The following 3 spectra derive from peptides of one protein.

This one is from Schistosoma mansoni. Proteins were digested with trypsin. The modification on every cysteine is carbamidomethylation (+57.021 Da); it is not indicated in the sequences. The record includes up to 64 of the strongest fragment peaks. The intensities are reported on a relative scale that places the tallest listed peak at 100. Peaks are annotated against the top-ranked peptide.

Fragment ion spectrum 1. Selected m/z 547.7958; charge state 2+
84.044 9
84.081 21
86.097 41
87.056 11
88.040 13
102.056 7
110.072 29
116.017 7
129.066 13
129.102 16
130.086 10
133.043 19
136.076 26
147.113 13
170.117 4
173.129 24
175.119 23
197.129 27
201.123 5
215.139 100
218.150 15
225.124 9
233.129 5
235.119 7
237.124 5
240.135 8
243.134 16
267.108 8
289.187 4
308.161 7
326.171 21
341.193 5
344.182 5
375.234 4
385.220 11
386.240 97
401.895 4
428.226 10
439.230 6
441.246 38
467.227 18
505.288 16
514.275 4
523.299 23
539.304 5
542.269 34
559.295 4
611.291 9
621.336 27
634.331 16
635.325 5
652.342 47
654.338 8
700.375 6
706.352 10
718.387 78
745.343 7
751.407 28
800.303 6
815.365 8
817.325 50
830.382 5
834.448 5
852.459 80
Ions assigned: y1 (147.113), y2 (218.150), y3 (289.187), y4 (386.240), y5 (523.299), y6 (652.342), y7 (751.407), y8 (852.459), b2 (243.134), b3 (344.182), y1-H2O (129.102), y1-NH3 (130.086), y2-NH3 (201.123), y6-H2O (634.331), y8-H2O (834.448), b2-H2O (225.124), b3-H2O (326.171), a1 (102.056), a2 (215.139), internal HP (235.119), internal PAA (240.135), internal EH (267.108), internal TVEH (467.227), imm. E-H2O (84.044), imm. K-NH3 (84.081), imm. L/I (86.097), imm. H (110.072)
Best match: EITVEHPAAK
Match probability: 0.99
Other possibilities: none in contention

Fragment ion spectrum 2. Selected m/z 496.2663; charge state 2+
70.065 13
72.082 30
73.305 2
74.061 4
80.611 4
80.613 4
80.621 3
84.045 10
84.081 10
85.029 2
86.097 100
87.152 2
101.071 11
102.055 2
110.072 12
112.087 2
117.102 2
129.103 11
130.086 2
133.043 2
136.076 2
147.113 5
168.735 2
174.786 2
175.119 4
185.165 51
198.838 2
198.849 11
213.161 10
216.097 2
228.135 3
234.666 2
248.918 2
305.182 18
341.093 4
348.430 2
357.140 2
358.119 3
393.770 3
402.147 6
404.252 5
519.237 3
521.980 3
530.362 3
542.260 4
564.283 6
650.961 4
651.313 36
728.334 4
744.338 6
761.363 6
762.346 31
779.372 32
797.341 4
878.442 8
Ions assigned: y1 (147.113), y3 (305.182), y4 (404.252), y5 (564.283), y6 (651.313), y7 (779.372), y8 (878.442), b2 (213.161), y1-H2O (129.103), y1-NH3 (130.086), y7-H2O (761.363), y7-NH3 (762.346), a2 (185.165), internal QS (216.097), internal VQ (228.135), imm. V (72.082), imm. T (74.061), imm. Q-NH3 (84.045), imm. K-NH3 (84.081), imm. L/I (86.097), imm. Q (101.071), imm. C(cam) (133.043)
Best match: IVQSCVGTK
Match probability: 0.99
Other possibilities: none in contention

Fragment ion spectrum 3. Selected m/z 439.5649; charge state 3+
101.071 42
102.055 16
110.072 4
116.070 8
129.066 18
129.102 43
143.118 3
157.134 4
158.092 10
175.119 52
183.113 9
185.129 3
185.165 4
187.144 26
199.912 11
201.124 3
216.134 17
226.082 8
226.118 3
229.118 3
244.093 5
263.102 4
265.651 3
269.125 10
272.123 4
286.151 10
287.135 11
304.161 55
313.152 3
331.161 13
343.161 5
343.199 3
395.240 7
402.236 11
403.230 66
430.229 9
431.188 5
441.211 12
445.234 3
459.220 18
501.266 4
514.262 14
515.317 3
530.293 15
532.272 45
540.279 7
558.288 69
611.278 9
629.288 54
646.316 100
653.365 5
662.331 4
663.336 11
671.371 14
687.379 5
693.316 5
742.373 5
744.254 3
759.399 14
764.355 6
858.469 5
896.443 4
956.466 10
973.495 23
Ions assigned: y1 (175.119), y2 (304.161), y3 (403.230), y4 (532.272), y5 (646.316), y6 (759.399), y7 (858.469), y8 (973.495), b2 (129.066), b5 (459.220), b6 (558.288), b7 (671.371), y1-NH3 (158.092), y2-H2O (286.151), y2-NH3 (287.135), y4-H2O (514.262), y5-NH3 (629.288), y6-NH3 (742.373), y8-NH3 (956.466), b5-H2O (441.211), b6-H2O (540.279), b7-H2O (653.365), b9-H2O (896.443), a2 (101.071), a6 (530.293), internal EV-CO (201.124), internal SK (216.134), internal NE-H2O (226.082), internal EV (229.118), internal NE (244.093), internal SKD-H2O (313.152), internal SKD (331.161), internal NEV (343.161), internal KDV (343.199), internal SKDV (430.229), imm. E (102.055)
Best match: GASKDVLNEVER
Match probability: 0.99
Other possibilities: none in contention

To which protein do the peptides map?
T-complex protein 1 subunit gamma (A0A3Q0KEY1).

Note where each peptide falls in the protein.
EITVEHPAAK (69-78), IVQSCVGTK (156-164), GASKDVLNEVER (382-393).

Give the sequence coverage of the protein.
Sequence coverage: 31/548 residues, 6%.